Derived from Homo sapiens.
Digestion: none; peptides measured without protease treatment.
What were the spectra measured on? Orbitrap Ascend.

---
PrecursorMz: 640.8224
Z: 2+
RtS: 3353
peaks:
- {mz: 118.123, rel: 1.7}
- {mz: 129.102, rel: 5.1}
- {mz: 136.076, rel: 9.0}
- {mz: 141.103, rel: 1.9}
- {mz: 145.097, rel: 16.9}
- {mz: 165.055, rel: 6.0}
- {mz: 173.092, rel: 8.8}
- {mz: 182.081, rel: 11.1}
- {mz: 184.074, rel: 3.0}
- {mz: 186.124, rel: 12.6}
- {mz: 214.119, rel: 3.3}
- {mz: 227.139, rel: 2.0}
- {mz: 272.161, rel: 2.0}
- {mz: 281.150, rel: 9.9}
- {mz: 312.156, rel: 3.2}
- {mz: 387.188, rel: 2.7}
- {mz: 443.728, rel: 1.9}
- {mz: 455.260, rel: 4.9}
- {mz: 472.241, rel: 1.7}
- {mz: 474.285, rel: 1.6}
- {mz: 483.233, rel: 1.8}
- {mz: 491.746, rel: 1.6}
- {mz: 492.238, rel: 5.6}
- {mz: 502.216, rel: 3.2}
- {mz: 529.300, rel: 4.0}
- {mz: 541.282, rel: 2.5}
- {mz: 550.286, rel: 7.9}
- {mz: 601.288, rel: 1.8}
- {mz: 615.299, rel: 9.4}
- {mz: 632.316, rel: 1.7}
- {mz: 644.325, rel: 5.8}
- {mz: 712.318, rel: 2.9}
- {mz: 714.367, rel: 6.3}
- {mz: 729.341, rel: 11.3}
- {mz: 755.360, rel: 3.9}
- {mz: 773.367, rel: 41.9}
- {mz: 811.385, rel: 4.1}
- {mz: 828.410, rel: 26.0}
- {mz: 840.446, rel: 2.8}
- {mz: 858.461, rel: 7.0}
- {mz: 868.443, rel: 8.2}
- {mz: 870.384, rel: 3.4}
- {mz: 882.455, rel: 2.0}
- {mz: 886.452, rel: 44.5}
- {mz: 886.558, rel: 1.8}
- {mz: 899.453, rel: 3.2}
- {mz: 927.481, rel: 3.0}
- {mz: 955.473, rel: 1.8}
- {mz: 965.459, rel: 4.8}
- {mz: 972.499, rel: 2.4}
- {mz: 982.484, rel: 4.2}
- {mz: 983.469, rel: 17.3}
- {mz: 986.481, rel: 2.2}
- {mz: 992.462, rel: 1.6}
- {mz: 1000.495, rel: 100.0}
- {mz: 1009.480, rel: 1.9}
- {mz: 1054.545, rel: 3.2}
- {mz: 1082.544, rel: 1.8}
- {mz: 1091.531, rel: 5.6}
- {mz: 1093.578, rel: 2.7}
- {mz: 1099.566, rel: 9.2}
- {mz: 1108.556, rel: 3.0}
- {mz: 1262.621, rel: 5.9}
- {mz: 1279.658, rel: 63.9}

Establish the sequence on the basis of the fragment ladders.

From precursor m/z 640.8224 and charge 2+, the neutral mass comes to 1279.630 Da.

Series: y; read from: C-terminus; start: water plus a proton (19.018):
y1 182.081: +163.063 = Y
y2 281.150: +99.069 = V
y? 1009.480: +728.330 = an unresolved gap
y? 1108.556: +99.076 = V
Delta mass, final y ion to intact peptide (MH+): 172.08 = maybe A + T; order not shown

b ions, from the N-terminus, starting at a proton (1.007):
b2 173.092: +172.085 = maybe A + T; order not shown
b3 272.161: +99.069 = V
b5 529.300: +257.139 = maybe E + K, or R + T; order not shown
b6 644.325: +115.025 = D
b7 773.367: +129.042 = E
b8 886.452: +113.085 = L/I
b9 1000.495: +114.043 = N
b10 1099.566: +99.071 = V
Mass difference, last b ion to MH+ minus H2O: 163.06 = Y

Together the steps give (172.085 Da)V(257.139 Da)DELNVY, with each open stretch written as its mass. Each L may be isoleucine.

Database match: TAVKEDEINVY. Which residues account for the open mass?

172.085 = TA (calculated 172.085)
257.139 = KE (calculated 257.138)
Whole peptide: calculated 1279.630 Da, measured 1279.630.

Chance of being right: 99%
Explained peaks: 1000.495 b9; 886.452 b8; 773.367 b7; 983.469 b9-NH3; 145.097 a2; 186.124 internal NV-CO; 182.081 y1; 281.150 y2; 1099.566 b10; 136.076 immonium Y; 173.092 b2; 868.443 b8-H2O; 550.286 b10++; 858.461 a8; 644.325 b6; 492.238 b9-NH3++; 1091.531 y9-NH3; 982.484 b9-H2O; 529.300 b5; 755.360 b7-H2O; 214.119 internal NV; 502.216 internal KEDE; 1108.556 y9; 387.188 b7++; 541.282 b10-H2O++; 972.499 a9; 272.161 b3; 443.728 b8++; 1009.480 y8; 1082.544 b10-NH3; 472.241 internal VKED; 992.462 y8-NH3; 491.746 b9-H2O++